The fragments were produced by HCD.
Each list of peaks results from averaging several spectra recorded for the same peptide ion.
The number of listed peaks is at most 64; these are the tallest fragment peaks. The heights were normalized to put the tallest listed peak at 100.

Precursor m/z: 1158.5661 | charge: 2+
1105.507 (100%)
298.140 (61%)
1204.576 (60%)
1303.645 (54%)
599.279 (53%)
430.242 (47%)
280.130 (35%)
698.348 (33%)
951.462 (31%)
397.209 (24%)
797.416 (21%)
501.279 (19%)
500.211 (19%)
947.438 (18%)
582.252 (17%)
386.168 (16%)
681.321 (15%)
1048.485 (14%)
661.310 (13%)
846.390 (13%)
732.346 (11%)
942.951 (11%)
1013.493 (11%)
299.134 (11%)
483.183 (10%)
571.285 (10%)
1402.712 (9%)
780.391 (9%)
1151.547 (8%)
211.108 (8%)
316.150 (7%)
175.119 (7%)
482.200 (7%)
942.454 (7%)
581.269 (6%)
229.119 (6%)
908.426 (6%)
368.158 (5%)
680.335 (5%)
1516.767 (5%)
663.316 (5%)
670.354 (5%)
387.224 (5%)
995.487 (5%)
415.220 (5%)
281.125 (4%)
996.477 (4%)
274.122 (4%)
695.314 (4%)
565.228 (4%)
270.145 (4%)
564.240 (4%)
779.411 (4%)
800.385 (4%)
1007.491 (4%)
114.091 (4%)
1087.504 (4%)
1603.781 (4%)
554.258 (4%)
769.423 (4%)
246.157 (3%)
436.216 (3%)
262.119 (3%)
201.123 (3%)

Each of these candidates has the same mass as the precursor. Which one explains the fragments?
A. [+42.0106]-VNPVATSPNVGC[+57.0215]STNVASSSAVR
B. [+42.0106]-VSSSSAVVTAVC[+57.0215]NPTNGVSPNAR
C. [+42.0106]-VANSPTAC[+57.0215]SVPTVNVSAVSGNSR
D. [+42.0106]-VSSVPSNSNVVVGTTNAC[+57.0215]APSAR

D fits best. The b and y ion matches total 1 for A, 4 for B, 2 for C and 21 for D.

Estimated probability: 0.99
Peak assignments: 1105.507 -> y11 | 298.140 -> b3-H2O | 1204.576 -> y12 | 1303.645 -> y13 | 599.279 -> int PSNSNV | 430.242 -> y4 | 951.462 -> y19++ | 397.209 -> b4-H2O | 501.279 -> y5 | 500.211 -> int PSNSN | 947.438 -> y9 | 386.168 -> int PSNS | 1048.485 -> y10 | 661.310 -> y6 | 846.390 -> y8 | 732.346 -> y7 | 942.951 -> y19-NH3++ | 1013.493 -> b10 | 299.134 -> int PSN | 1402.712 -> y14 | 211.108 -> b2-H2O | 316.150 -> b3 | 175.119 -> y1 | 942.454 -> y19-H2O++ | 229.119 -> b2 | 1516.767 -> y15 | 387.224 -> a4 | 995.487 -> b10-H2O | 415.220 -> b4 | 281.125 -> int PSN-H2O | 996.477 -> b10-H2O isotope | 800.385 -> b8 | 114.091 -> a1 | 1087.504 -> y11-H2O | 1603.781 -> y16 | 246.157 -> y2 | 201.123 -> a2